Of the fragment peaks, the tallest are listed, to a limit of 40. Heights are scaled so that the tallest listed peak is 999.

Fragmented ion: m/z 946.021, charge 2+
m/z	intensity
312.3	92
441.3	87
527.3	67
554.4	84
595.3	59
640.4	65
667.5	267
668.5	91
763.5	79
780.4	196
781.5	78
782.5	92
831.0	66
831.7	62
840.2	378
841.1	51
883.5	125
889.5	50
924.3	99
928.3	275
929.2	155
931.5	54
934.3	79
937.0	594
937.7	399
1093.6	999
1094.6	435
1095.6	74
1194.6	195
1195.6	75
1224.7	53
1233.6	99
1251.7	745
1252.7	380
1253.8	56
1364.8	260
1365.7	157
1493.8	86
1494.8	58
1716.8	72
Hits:
* IVGQEIGTPLTDILEHR 0.99
Modifications: none | Formula: C83H139N23O27 | Calculated monoisotopic mass: 1890.0211 Da | Share of listed intensity explained: 78% | Backbone bonds with an ion: 14 of 16 | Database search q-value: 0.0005 | Residues whose order the peaks leave open: G3-Q4, P9-L10
Fragment assignments:
  312.3 y_2 +HR
  441.3 y_3 +E
  554.4 y_4 +L
  667.5 y_5 +I
  782.5 y_6 +D
  883.5 y_7 +T
  1093.6 y_9 +PL
  1194.6 y_10 +T
  1251.7 y_11 +G
  1364.8 y_12 +I
  1493.8 y_13 +E
  840.2 y_15++ +GQ
  889.5 y_16++ +V
  527.3 b_5
  640.4 b_6 +I
  1224.7 b_12
  1716.8 b_16
  831.0 y_15-H2O++
  780.4 b_8-H2O
  937.0 precursor-H2O++
  668.5 y_5 isotope
  1094.6 y_9 isotope
  1195.6 y_10 isotope
  1252.7 y_11 isotope
  1365.7 y_12 isotope
  1494.8 y_13 isotope

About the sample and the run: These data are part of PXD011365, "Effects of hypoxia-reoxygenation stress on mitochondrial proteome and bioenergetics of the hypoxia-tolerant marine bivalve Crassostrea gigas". The sample originates from Magallana gigas. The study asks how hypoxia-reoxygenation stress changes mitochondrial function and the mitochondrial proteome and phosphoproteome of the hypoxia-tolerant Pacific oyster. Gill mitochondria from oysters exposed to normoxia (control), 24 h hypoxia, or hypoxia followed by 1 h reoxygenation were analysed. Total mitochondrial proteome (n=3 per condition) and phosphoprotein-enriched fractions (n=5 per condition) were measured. Proteins were proteolysed with trypsin. The fragments were produced by CID. MS2 resolution: low (0.5 m/z tolerance).